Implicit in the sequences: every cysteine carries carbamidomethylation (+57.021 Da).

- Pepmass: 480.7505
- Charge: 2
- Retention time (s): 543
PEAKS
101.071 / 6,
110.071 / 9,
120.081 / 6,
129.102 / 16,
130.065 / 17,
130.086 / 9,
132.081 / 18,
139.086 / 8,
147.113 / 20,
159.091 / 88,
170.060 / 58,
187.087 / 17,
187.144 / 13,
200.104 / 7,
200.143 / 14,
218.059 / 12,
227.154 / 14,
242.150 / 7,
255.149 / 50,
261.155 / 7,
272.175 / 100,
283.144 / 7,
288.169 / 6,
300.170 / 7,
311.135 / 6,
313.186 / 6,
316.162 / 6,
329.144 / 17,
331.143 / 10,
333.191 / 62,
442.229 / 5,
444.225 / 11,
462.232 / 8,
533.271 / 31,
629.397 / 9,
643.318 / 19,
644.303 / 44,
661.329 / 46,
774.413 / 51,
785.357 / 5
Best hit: WIQAEWK
ID confidence: secure, 99%
Modifications: none | Calculated mass: 959.4865 Da | Error: -0.1 ppm | Bonds covered: 6 of 6 | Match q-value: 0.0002
Fragment assignments: y1 147.11; y2 333.19; y3 462.23; y4 533.27; y5 661.33; y6 774.41; b2 300.17; y1-H2O 129.10; y1-NH3 130.09; y2-NH3 316.16; y3-H2O 444.23; y5-H2O 643.32; y5-NH3 644.30; a2 272.18; internal QA 200.10; internal IQ 242.15; internal QAE-H2O 311.14; internal IQA 313.19; internal QAE 329.14; internal IQAE 442.23; Q immonium 101.07; W immonium 159.09

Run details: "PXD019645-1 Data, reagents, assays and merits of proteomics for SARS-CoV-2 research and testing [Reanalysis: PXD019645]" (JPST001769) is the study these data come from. Enzyme: trypsin. Instrument for these spectra: Orbitrap Fusion Lumos.